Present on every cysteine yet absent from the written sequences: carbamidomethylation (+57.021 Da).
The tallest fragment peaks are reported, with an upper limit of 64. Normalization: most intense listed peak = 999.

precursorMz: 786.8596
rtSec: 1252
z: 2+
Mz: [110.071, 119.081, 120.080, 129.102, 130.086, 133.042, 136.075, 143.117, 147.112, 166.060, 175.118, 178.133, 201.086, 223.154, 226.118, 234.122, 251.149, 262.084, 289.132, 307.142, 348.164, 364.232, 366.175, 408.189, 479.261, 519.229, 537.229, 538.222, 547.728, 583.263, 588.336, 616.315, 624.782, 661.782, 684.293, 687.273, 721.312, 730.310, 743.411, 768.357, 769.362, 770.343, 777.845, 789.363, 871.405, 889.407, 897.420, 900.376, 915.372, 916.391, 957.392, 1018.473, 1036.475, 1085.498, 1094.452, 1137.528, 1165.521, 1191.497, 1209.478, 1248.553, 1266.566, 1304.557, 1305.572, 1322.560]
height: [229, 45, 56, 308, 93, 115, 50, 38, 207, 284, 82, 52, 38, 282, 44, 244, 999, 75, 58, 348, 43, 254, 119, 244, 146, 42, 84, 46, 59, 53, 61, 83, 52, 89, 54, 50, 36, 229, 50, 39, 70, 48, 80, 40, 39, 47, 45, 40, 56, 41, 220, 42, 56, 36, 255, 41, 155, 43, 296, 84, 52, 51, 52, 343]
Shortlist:
  LHLDHGDTFETCK 0.99
Calculated mass: 1571.7038 Da; Measured neutral mass: 1571.705 Da; Specificity: one end was not made by the enzyme; Residues the ladder does not order: D7-T8
Peak annotations:
110.07 immonium H
120.08 immonium F
129.10 y1-H2O+
130.09 y1-NH3+
133.04 immonium C(cam)
147.11 y1+
223.15 a2+
251.15 b2+
262.08 internal TC
289.13 y2-H2O+
307.14 y2+
364.23 b3+
366.18 internal HLD
408.19 y3+
479.26 b4+
537.23 y4+
547.73 y9++
583.26 b10++
616.32 b5+
624.78 b11-H2O++
661.78 y11++
684.29 y5+
721.31 y12-H2O++
730.31 y12++
777.85 precursor-H2O++
871.41 b8-H2O+
889.41 b8+
900.38 y7+
957.39 y8+
1018.47 b9-H2O+
1036.48 b9+
1094.45 y9+
1137.53 a10+
1165.52 b10+
1209.48 y10+
1248.55 b11-H2O+
1266.57 b11+
1304.56 y11-H2O+
1322.56 y11+

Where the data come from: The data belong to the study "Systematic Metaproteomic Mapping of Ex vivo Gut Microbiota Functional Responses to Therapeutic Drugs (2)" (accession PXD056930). Recorded for this sample: organism: human gut metagenome; material: feces (ex vivo cultured gut microbiota). Protein digestion was performed with trypsin. The spectra come from Orbitrap Exploris 480, and fragmentation was by HCD.